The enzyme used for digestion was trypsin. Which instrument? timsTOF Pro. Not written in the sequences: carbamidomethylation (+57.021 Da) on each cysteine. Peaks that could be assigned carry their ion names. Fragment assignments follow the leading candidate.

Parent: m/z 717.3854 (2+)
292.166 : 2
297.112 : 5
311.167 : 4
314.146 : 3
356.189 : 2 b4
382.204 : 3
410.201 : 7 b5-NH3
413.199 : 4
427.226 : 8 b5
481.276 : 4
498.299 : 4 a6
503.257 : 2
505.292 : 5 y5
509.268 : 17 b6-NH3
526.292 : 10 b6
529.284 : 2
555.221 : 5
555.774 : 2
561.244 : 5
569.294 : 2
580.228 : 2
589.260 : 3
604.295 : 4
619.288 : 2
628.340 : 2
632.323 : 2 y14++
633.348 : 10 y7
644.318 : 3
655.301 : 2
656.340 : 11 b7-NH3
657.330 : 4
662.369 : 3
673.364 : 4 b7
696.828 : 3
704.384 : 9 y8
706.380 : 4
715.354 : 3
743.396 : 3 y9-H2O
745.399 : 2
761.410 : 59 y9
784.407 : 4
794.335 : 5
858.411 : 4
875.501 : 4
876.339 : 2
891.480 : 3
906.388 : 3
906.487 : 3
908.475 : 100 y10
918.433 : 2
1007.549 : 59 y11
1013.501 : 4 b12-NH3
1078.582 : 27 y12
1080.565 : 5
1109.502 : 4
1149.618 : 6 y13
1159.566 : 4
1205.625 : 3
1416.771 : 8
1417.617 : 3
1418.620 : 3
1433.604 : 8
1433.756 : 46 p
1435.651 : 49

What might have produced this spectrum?
LGNAAVFGAGATIGSK
Probability correct: 99%
Next best: -

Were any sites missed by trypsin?
Missed sites: 0.